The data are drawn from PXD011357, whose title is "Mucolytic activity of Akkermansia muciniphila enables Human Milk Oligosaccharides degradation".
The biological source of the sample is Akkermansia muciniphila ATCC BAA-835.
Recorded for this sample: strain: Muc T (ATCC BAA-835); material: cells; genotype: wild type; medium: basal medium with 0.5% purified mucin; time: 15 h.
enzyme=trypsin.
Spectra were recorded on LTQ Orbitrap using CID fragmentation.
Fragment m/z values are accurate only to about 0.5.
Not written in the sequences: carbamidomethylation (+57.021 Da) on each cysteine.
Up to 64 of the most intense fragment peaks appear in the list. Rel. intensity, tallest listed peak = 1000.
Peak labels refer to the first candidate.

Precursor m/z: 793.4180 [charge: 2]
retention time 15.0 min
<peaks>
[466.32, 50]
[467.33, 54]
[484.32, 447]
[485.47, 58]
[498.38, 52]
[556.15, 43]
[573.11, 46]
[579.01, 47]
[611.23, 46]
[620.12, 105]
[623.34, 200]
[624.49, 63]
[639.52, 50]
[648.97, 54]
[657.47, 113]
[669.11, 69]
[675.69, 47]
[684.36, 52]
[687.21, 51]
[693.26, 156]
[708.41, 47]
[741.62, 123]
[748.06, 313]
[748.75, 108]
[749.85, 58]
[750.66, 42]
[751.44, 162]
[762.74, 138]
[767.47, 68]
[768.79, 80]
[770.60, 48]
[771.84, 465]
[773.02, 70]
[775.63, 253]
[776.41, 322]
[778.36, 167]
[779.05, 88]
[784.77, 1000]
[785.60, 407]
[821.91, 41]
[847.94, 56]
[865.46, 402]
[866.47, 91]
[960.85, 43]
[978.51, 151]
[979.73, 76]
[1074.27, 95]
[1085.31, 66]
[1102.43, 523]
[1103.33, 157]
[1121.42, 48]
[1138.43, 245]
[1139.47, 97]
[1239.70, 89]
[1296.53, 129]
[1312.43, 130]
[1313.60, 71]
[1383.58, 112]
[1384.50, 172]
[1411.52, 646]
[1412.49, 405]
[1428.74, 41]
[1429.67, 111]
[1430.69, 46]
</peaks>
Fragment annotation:
  1411.52 b13
  1102.43 b10
  484.32 y4
  1412.49 b13 isotope
  1138.43 y9-NH3
  623.34 y5-NH3
  1384.50 y12
  751.44 y6-NH3
  1103.33 b10 isotope
  693.26 y12++
  978.51 y8-NH3
  1312.43 b12
  1296.53 y11-NH3
  657.47 y11++
  1383.58 a13
  1139.47 y9-NH3 isotope
  1074.27 a10
  1085.31 b10-NH3
  624.49 y5-NH3 isotope
  485.47 y4 isotope
  498.38 y8++
  687.21 b7-NH3
  573.11 b6-H2O
Top hit: SNAGTCINQRPIVR (high)
Mods: only the fixed ones
Molecular formula: C64H112N24O21S
Calculated mass: 1584.8155 Da
Intensity explained: 44%
Bonds covered: 6 of 13
Protein: DNA-directed RNA polymerase subunit beta (rpoB, B2UQY2)
Taxon: Akkermansia muciniphila
Measured neutral mass: 1584.821 Da